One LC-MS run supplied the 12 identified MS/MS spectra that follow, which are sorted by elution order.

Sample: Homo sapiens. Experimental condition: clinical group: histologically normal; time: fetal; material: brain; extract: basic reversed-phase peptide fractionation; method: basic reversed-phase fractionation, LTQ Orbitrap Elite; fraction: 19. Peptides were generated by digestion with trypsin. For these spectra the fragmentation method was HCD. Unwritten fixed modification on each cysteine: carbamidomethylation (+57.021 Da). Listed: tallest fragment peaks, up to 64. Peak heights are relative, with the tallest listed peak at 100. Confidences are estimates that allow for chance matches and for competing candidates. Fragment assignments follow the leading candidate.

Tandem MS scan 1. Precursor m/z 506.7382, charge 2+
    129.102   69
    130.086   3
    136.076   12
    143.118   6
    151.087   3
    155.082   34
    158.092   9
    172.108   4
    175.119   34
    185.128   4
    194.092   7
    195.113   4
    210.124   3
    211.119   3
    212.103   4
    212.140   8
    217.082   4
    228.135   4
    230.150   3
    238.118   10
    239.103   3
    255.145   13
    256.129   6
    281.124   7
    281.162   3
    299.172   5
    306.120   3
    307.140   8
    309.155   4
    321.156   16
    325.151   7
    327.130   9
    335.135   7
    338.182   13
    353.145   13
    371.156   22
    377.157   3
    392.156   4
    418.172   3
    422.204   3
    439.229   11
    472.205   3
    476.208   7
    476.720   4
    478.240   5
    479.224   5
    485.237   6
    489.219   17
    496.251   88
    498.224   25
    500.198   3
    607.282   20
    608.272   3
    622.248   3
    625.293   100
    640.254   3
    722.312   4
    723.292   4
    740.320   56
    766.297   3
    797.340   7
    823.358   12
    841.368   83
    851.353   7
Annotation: 175.119 -> y1 +R, 338.182 -> y2 +Y, 439.229 -> y3 +T, 496.251 -> y4 +G, 625.293 -> y5 +E, 740.320 -> y6 +D, 841.368 -> y7 +T, 172.108 -> b1 +[Carbamyl]-K, 158.092 -> y1-NH3, 321.156 -> y2-NH3, 422.204 -> y3-NH3, 478.240 -> y4-H2O, 479.224 -> y4-NH3, 607.282 -> y5-H2O, 608.272 -> y5-NH3, 722.312 -> y6-H2O, 723.292 -> y6-NH3, 823.358 -> y7-H2O, 255.145 -> b2-H2O, 256.129 -> b2-NH3, 371.156 -> b3-NH3, 500.198 -> b4-NH3, 498.224 -> precursor-NH3^2, 217.082 -> TD internal, 136.076 -> imm Y
Likeliest peptide: [Carbamyl]-KTDEGTYR (very high)
Mods: carbamylation on the N-terminus; Intensity explained: 65%; Backbone bonds with an ion: 7 of 7; Protein match: Neural cell adhesion molecule 1 (NCAM1, P13591); Residues: 181-188

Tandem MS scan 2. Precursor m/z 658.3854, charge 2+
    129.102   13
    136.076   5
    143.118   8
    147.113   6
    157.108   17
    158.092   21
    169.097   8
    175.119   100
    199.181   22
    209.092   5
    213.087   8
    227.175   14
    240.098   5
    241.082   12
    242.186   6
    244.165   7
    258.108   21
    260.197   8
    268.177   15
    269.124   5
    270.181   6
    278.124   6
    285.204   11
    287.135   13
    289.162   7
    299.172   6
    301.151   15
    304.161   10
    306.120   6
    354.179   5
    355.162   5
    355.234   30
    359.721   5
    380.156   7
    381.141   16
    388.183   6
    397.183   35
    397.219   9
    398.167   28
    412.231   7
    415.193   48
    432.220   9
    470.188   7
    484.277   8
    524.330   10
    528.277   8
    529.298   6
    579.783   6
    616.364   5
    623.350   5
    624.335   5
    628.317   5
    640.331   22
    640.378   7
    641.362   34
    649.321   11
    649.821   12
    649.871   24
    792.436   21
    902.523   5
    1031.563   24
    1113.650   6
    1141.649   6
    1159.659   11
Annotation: 175.119 -> y1 +R, 792.436 -> y8, 1031.563 -> y11 +PAA, 1159.659 -> y12 +K, 285.204 -> b2 +RK, 524.330 -> b5 +PAA, 359.721 -> b7^2 +PP, 902.523 -> b9 +PS, 1141.649 -> b12 +PAA, 157.108 -> y1-H2O, 158.092 -> y1-NH3, 397.219 -> y4-NH3, 268.177 -> b2-NH3, 1113.650 -> a12, 649.871 -> precursor-NH3^2
Likeliest peptide: RKPAAPPPSPAAR (very high)
Mods: none; Intensity explained: 34%; Backbone bonds with an ion: 6 of 12; Protein match: Centrosomal protein of 170 kDa protein B (CEP170B, Q9Y4F5); Residues: 1080-1092

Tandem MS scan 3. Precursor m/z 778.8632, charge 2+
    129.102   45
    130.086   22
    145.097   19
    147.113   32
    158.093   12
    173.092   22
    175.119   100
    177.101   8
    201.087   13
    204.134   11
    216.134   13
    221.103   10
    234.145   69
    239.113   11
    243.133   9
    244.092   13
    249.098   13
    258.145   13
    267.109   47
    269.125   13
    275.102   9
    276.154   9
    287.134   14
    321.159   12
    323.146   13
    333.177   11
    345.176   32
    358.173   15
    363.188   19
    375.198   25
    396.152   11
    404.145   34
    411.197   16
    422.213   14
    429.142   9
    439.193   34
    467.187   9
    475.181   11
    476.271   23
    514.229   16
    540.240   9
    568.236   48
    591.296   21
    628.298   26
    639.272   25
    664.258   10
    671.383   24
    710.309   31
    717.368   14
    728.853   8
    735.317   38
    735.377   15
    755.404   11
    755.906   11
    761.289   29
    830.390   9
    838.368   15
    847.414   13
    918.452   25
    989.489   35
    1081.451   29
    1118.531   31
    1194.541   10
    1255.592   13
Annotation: 147.113 -> y1 +K, 234.145 -> y2 +S, 363.188 -> y3 +Q[Deamidated], 476.271 -> y4 +L, 591.296 -> y5 +D, 847.414 -> y7 +QQ, 918.452 -> y8 +A, 989.489 -> y9 +A, 1118.531 -> y10 +E, 1255.592 -> y11 +H, 628.298 -> y11^2, 173.092 -> b2 +TA, 439.193 -> b4 +EH, 568.236 -> b5 +E, 639.272 -> b6 +A, 710.309 -> b7 +A, 838.368 -> b8 +Q, 1081.451 -> b10 +QD, 1194.541 -> b11 +L, 129.102 -> y1-H2O, 130.086 -> y1-NH3, 216.134 -> y2-H2O, 345.176 -> y3-H2O, 830.390 -> y7-NH3, 145.097 -> a2, 411.197 -> a4, 540.240 -> a5, 201.087 -> AE internal, 239.113 -> EH-CO internal, 243.133 -> LQ[Deamidated] internal, 244.092 -> QD internal, 249.098 -> EH-H2O internal, 267.109 -> EH internal, 396.152 -> EHE internal, 467.187 -> AEHE internal
Likeliest peptide: TAEHEAAQQDLQ[Deamidated]SK (very high)
Mods: deamidation on Q12; Intensity explained: 61%; Backbone bonds with an ion: 12 of 13; Protein match: Kinectin (KTN1, Q86UP2); Residues: 508-521

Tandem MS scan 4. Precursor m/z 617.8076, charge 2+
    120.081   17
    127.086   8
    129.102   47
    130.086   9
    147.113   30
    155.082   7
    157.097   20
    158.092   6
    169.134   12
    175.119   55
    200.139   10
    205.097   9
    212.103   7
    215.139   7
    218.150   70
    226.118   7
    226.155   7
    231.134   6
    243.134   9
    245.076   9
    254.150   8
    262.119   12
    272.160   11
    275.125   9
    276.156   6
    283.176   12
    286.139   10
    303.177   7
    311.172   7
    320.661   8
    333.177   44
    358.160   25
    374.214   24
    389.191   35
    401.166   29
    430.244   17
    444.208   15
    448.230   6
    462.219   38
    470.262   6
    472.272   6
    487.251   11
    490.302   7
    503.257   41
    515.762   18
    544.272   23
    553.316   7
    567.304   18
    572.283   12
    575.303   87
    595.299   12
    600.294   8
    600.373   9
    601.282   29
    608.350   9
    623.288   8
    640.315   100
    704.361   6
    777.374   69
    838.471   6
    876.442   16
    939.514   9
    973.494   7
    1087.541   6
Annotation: 175.119 -> y1 +R, 303.177 -> y2 +Q, 374.214 -> y3 +A, 503.257 -> y4 +Q[Deamidated], 640.315 -> y5 +H, 320.661 -> y5^2, 777.374 -> y6 +H, 389.191 -> y6^2, 876.442 -> y7 +V, 973.494 -> y8 +P, 487.251 -> y8^2, 515.762 -> y9^2 +G, 1087.541 -> y10 +G, 544.272 -> y10^2, 205.097 -> b2 +FG, 262.119 -> b3 +G, 595.299 -> b6 +PVH, 158.092 -> y1-NH3, 623.288 -> y5-NH3, 567.304 -> a6, 127.086 -> GP-CO internal, 155.082 -> GP internal, 212.103 -> GGP internal, 254.150 -> GPV internal, 275.125 -> HH internal, 311.172 -> GGPV internal, 120.081 -> imm F
Likeliest peptide: FGGPVHHQ[Deamidated]AQR (very high)
Mods: deamidation on Q8; Intensity explained: 45%; Backbone bonds with an ion: 10 of 10; Protein match: ELAV-like protein 1 (ELAVL1, Q15717); Residues: 207-217

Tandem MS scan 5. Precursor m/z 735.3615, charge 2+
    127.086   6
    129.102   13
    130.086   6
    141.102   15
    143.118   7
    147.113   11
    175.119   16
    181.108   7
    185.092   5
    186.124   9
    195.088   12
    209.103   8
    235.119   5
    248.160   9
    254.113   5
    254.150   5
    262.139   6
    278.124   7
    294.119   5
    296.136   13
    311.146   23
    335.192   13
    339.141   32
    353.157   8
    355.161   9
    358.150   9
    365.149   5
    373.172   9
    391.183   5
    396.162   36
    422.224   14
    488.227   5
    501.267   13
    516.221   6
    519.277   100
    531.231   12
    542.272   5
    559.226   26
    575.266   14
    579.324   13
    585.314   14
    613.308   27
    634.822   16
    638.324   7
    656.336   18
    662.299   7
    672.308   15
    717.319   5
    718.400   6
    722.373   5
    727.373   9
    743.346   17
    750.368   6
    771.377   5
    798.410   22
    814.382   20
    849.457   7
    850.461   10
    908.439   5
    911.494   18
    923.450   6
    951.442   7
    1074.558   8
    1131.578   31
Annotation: 147.113 -> y1 +K, 248.160 -> y2 +T, 335.192 -> y3 +S, 422.224 -> y4 +S, 519.277 -> y5 +P, 656.336 -> y6 +H, 727.373 -> y7 +A, 798.410 -> y8 +A, 911.494 -> y9 +I, 1074.558 -> y10 +Y, 1131.578 -> y11 +G, 634.822 -> y12^2 +H, 339.141 -> b3 +[Carbamyl]-SAH, 396.162 -> b4 +G, 559.226 -> b5 +Y, 672.308 -> b6 +I, 743.346 -> b7 +A, 814.382 -> b8 +A, 951.442 -> b9 +H, 129.102 -> y1-H2O, 130.086 -> y1-NH3, 501.267 -> y5-H2O, 638.324 -> y6-H2O, 311.146 -> a3, 531.231 -> a5, 923.450 -> a9, 181.108 -> AH-CO internal, 185.092 -> PS internal, 195.088 -> HG internal, 209.103 -> AH internal, 235.119 -> HP internal, 358.150 -> HGY internal, 373.172 -> PSST internal
Likeliest peptide: [Carbamyl]-SAHGYIAAHPSSTK (very high)
Mods: carbamylation on the N-terminus; Intensity explained: 68%; Backbone bonds with an ion: 12 of 13; Protein match: Serine/threonine-protein kinase PAK 3 (PAK3, O75914); Residues: 161-174

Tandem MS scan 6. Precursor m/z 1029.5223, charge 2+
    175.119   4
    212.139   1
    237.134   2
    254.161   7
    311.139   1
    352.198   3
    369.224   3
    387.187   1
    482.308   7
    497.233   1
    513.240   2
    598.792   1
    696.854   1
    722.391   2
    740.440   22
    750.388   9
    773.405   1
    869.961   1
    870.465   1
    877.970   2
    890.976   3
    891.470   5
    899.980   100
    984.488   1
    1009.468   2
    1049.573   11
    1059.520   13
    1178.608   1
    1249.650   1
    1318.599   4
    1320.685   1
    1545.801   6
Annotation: 175.119 -> y1 +R, 740.440 -> y6, 1049.573 -> y9 +PPD, 1178.608 -> y10 +E, 1249.650 -> y11 +A, 1320.685 -> y12 +A, 1545.801 -> y14 +PQ, 773.405 -> y14^2, 899.980 -> y16^2 +PR, 513.240 -> b5, 1009.468 -> b10, 1318.599 -> b13 +PPD, 890.976 -> y16-H2O^2, 891.470 -> y16-NH3^2, 254.161 -> PR internal, 352.198 -> HLT internal, 497.233 -> PQAAE internal
Likeliest peptide: SGDPRPQAAEPPDHLTITR (high)
Mods: none; Intensity explained: 78%; Backbone bonds with an ion: 8 of 18

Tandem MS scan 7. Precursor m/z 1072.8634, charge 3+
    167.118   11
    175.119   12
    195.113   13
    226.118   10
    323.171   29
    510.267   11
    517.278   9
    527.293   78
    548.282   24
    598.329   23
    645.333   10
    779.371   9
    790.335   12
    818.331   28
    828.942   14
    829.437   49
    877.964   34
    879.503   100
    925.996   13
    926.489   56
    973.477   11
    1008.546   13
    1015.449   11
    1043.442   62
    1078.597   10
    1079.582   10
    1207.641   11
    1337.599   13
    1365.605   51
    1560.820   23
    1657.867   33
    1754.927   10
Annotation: 175.119 -> y1 +R, 527.293 -> y5, 598.329 -> y6 +A, 879.503 -> y9 +PAL, 1008.546 -> y10 +Q[Deamidated], 1079.582 -> y11 +A, 1207.641 -> y12 +Q, 1560.820 -> y15 +PQQ, 1657.867 -> y16 +P, 829.437 -> y16^2, 1754.927 -> y17 +P, 877.964 -> y17^2, 926.489 -> y18^2 +P, 818.331 -> b7, 1043.442 -> b10 +PGA, 1365.605 -> b13 +PPQ, 510.267 -> y5-NH3, 790.335 -> a7, 1015.449 -> a10, 167.118 -> PP-CO internal, 195.113 -> PP internal, 226.118 -> PQ internal, 323.171 -> PPQ internal, 517.278 -> PPQPP internal, 548.282 -> PPPQQ internal, 645.333 -> PPPPQQ internal
Likeliest peptide: YSEATEHPGAPPQPPPPQQQAQ[Deamidated]PALAPPSAR (high)
Mods: deamidation on Q22; Intensity explained: 91%; Backbone bonds with an ion: 13 of 30; Protein match: Microtubule-associated protein 6 (MAP6, Q96JE9); Residues: 33-63

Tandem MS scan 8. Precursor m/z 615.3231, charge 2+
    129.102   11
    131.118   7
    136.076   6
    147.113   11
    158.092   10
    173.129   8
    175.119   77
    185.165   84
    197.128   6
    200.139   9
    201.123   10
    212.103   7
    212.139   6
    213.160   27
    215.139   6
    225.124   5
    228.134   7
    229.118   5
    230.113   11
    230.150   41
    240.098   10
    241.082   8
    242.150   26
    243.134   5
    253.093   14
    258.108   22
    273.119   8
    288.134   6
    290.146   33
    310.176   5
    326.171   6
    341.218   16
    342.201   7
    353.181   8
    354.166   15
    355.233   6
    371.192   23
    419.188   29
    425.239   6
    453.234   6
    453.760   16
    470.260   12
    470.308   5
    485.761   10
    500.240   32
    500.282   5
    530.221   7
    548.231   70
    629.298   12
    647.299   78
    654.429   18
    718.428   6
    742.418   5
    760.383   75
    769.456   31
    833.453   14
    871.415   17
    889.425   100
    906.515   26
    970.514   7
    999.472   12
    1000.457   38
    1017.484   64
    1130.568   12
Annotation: 175.119 -> y1 +R, 290.146 -> y2 +D, 419.188 -> y3 +E, 548.231 -> y4 +E, 647.299 -> y5 +V, 760.383 -> y6 +L, 889.425 -> y7 +Q[Deamidated], 1017.484 -> y8 +Q, 1130.568 -> y9 +L, 213.160 -> b2 +VL, 341.218 -> b3 +Q, 470.260 -> b4 +Q[Deamidated], 158.092 -> y1-NH3, 273.119 -> y2-NH3, 530.221 -> y4-H2O, 871.415 -> y7-H2O, 999.472 -> y8-H2O, 1000.457 -> y8-NH3, 500.240 -> y8-H2O^2, 453.234 -> b4-NH3, 185.165 -> a2, 201.123 -> VE-CO internal, 215.139 -> Q[Deamidated]L-CO internal, 229.118 -> VE internal, 230.113 -> QQ[Deamidated]-CO internal, 242.150 -> LQ internal, 243.134 -> Q[Deamidated]L internal, 258.108 -> QQ[Deamidated] internal, 342.201 -> Q[Deamidated]LV internal, 371.192 -> LQQ[Deamidated] internal
Likeliest peptide: VLQQ[Deamidated]LVEEDR (very high)
Mods: deamidation on Q4; Intensity explained: 72%; Backbone bonds with an ion: 9 of 9; Protein match: Proline-rich transmembrane protein 2 (PRRT2, Q7Z6L0); Residues: 218-227

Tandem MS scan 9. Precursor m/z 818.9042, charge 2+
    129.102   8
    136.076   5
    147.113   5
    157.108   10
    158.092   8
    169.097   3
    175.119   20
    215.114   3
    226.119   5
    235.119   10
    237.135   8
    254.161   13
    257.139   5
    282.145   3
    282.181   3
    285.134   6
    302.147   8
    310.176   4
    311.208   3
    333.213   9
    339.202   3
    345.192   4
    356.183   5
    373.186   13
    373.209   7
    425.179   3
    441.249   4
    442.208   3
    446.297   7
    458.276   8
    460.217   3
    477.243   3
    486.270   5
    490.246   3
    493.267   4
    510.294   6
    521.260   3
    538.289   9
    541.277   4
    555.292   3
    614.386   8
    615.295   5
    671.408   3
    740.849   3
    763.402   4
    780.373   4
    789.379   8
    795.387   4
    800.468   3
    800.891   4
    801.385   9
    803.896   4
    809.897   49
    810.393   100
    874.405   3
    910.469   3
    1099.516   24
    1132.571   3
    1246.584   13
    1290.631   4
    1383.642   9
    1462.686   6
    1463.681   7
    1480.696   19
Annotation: 175.119 -> y1 +R, 477.243 -> y5, 874.405 -> y8 +FSY, 1099.516 -> y10 +PQ, 1246.584 -> y11 +F, 1383.642 -> y12 +H, 1480.696 -> y13 +P, 740.849 -> y13^2, 254.161 -> b2 +RP, 538.289 -> b4 +HF, 763.402 -> b6 +PQ, 910.469 -> b7 +F, 1462.686 -> b13, 157.108 -> y1-H2O, 158.092 -> y1-NH3, 215.114 -> y2-NH3, 302.147 -> y3-NH3, 373.186 -> y4-NH3, 460.217 -> y5-NH3, 1463.681 -> y13-NH3, 237.135 -> b2-NH3, 373.209 -> b3-H2O, 521.260 -> b4-NH3, 490.246 -> b8-H2O^2, 615.295 -> b10-H2O^2, 510.294 -> a4, 809.897 -> precursor-H2O^2, 810.393 -> precursor-NH3^2, 226.119 -> PQ internal, 235.119 -> PH internal, 257.139 -> HF-CO internal, 285.134 -> HF internal, 136.076 -> imm Y
Likeliest peptide: RPHFPQFSYSASGR (very high)
Mods: none; Intensity explained: 73%; Backbone bonds with an ion: 8 of 13; Protein match: RAC-gamma serine/threonine-protein kinase (AKT3, Q9Y243); Residues: 465-478

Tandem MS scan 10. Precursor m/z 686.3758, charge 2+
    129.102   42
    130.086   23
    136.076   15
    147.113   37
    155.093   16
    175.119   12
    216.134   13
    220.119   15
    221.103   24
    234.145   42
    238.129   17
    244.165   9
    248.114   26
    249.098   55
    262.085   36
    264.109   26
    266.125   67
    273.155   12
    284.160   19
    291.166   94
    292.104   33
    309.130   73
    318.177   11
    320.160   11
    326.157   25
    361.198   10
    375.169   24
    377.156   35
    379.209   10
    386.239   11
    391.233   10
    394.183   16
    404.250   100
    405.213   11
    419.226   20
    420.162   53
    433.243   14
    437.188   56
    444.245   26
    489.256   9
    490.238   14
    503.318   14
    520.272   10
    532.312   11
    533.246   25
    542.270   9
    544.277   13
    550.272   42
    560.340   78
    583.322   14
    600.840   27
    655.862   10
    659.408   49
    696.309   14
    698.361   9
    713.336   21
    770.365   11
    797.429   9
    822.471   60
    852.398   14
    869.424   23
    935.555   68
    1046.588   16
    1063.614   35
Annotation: 147.113 -> y1 +K, 234.145 -> y2 +S, 291.166 -> y3 +G, 404.250 -> y4 +L, 503.318 -> y5 +V, 560.340 -> y6 +G, 659.408 -> y7 +V, 822.471 -> y8 +Y, 935.555 -> y9 +L, 1063.614 -> y10 +Q, 532.312 -> y10^2, 600.840 -> y11^2 +H, 309.130 -> b2 +[Carbamyl]-QH, 437.188 -> b3 +Q, 550.272 -> b4 +L, 713.336 -> b5 +Y, 869.424 -> b7 +VG, 129.102 -> y1-H2O, 130.086 -> y1-NH3, 216.134 -> y2-H2O, 273.155 -> y3-H2O, 386.239 -> y4-H2O, 1046.588 -> y10-NH3, 292.104 -> b2-NH3, 420.162 -> b3-NH3, 533.246 -> b4-NH3, 696.309 -> b5-NH3, 852.398 -> b7-NH3, 238.129 -> HQ-CO internal, 266.125 -> HQ internal, 320.160 -> YVG internal, 379.209 -> HQL internal, 405.213 -> QLY internal, 419.226 -> YVGV internal, 433.243 -> LYVG internal, 542.270 -> HQLY internal, 136.076 -> imm Y
Likeliest peptide: [Carbamyl]-QHQLYVGVLGSK (very high)
Mods: carbamylation on the N-terminus; Intensity explained: 72%; Backbone bonds with an ion: 11 of 11; Protein match: N(G),N(G)-dimethylarginine dimethylaminohydrolase 1 (DDAH1, O94760); Residues: 46-57

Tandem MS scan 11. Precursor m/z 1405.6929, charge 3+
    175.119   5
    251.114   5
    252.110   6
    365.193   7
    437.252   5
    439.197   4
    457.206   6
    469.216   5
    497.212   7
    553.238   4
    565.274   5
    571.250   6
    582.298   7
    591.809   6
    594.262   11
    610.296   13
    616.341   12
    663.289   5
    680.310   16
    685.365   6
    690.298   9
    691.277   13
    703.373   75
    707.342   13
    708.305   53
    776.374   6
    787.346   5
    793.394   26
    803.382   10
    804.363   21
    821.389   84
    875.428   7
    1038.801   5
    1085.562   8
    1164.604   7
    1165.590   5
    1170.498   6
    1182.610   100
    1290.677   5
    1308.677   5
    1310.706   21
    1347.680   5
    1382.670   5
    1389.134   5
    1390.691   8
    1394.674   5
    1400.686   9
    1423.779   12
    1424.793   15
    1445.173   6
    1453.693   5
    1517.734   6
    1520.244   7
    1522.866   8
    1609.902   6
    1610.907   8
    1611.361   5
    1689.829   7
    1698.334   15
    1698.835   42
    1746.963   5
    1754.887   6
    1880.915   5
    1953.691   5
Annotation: 175.119 -> y1 +R, 616.341 -> y6, 703.373 -> y7 +S, 875.428 -> y9 +GD, 1085.562 -> y11 +PL, 1182.610 -> y12 +P, 591.809 -> y12^2, 1310.706 -> y13 +K, 1423.779 -> y14 +I, 1522.866 -> y15 +V, 1609.902 -> y16 +S, 1746.963 -> y17 +H, 457.206 -> b5, 571.250 -> b6 +N, 708.305 -> b7 +H, 821.389 -> b8 +I, 685.365 -> y7-H2O, 1164.604 -> y12-H2O, 1165.590 -> y12-NH3, 251.114 -> b3-H2O, 439.197 -> b5-H2O, 553.238 -> b6-H2O, 690.298 -> b7-H2O, 691.277 -> b7-NH3, 803.382 -> b8-H2O, 804.363 -> b8-NH3, 680.310 -> a7, 793.394 -> a8, 252.110 -> NH internal, 365.193 -> NHI internal, 437.252 -> HSVI internal, 594.262 -> PGSTNH internal, 1424.793 -> y14+i, 1610.907 -> y16+i
Likeliest peptide: NPGSTNHIPFLEESPCGSQISSEHSVIKPPLGDSPGSLSR (high)
Mods: only the fixed ones; Intensity explained: 72%; Backbone bonds with an ion: 15 of 39; Protein match: WD repeat-containing protein 47 (WDR47, O94967); Residues: 545-584

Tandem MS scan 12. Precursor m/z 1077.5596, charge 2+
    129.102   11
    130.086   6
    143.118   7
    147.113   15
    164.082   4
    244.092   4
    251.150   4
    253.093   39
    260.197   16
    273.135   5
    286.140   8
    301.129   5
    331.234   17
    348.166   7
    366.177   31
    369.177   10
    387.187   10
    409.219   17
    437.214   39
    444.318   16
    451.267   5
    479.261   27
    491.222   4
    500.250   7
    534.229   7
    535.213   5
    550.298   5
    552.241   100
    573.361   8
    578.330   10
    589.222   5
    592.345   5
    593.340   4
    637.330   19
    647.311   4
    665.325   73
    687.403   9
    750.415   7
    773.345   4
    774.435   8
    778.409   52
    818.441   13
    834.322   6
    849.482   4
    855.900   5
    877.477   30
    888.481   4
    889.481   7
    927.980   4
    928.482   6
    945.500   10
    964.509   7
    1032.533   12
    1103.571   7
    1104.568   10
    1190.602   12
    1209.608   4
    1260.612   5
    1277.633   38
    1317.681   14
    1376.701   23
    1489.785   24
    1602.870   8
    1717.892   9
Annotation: 147.113 -> y1 +K, 260.197 -> y2 +L, 331.234 -> y3 +A, 444.318 -> y4 +L, 573.361 -> y5 +E, 687.403 -> y6 +N, 774.435 -> y7 +S, 888.481 -> y8 +N, 945.500 -> y9 +G, 1032.533 -> y10 +S, 1103.571 -> y11 +A, 1190.602 -> y12 +S, 1277.633 -> y13 +S, 1376.701 -> y14 +V, 1489.785 -> y15 +L, 1602.870 -> y16 +I, 1717.892 -> y17 +D, 927.980 -> y18^2 +H, 437.214 -> b4, 552.241 -> b5 +D, 665.325 -> b6 +I, 778.409 -> b7 +L, 877.477 -> b8 +V, 964.509 -> b9 +S, 1209.608 -> b12 +SAS, 855.900 -> b17^2, 129.102 -> y1-H2O, 130.086 -> y1-NH3, 928.482 -> y9-NH3, 1260.612 -> y13-NH3, 534.229 -> b5-H2O, 535.213 -> b5-NH3, 647.311 -> b6-H2O, 1104.568 -> b11-H2O, 409.219 -> a4, 637.330 -> a6, 750.415 -> a7, 849.482 -> a8, 244.092 -> NE internal, 251.150 -> IH internal, 253.093 -> HD internal, 366.177 -> IHD internal, 479.261 -> IHDI internal
Likeliest peptide: N[Deamidated]AIHDILVSSASGNSNELALK (very high)
Mods: deamidation on N1; Intensity explained: 84%; Backbone bonds with an ion: 18 of 20; Protein match: cAMP-dependent protein kinase inhibitor alpha (PKIA, P61925); Residues: 21-41